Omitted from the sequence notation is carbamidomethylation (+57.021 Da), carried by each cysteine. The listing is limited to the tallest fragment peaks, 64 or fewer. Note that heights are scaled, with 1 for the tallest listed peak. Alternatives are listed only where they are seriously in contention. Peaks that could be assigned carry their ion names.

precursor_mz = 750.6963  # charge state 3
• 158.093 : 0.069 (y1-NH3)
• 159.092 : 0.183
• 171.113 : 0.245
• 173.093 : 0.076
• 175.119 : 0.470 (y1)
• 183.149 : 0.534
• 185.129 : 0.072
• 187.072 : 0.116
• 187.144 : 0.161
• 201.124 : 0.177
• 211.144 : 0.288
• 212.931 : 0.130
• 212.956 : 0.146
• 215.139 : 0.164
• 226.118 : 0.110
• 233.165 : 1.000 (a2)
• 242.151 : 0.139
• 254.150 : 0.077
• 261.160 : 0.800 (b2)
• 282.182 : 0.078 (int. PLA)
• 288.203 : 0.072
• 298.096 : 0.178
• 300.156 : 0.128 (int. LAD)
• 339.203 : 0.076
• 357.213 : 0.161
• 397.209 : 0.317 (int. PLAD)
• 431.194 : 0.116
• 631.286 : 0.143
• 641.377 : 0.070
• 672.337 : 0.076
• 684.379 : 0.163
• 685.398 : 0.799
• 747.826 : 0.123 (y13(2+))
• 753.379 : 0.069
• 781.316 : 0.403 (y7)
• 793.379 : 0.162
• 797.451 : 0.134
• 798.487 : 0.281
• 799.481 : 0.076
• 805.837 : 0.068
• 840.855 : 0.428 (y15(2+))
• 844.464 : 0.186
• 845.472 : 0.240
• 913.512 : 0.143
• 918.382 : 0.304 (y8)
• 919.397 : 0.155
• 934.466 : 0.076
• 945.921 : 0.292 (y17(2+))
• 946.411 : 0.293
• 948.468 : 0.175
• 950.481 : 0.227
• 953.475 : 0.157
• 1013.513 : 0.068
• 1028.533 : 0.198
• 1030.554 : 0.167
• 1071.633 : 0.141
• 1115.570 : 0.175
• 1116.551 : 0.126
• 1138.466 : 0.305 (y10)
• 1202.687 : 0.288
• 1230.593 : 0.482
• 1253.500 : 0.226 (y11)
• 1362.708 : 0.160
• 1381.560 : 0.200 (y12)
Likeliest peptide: FLVPLADIQDGYHGNSTSCR [90%]
PTMs: only the fixed ones
Monoisotopic mass: 2249.0535 Da
Precursor mass error: +6.0 ppm
Explained intensity: 37%
Neutral mass: 2249.067 Da
Residues the ladder does not order: F1-L2, P4-L5, A6-D7, G11-Y12, G14-C19

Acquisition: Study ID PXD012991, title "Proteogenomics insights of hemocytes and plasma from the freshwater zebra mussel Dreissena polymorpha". Species: Dreissena polymorpha. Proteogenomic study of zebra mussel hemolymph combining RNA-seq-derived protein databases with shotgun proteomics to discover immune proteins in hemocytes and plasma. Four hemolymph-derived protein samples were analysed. Protease for the digest: trypsin. Spectra from Q Exactive.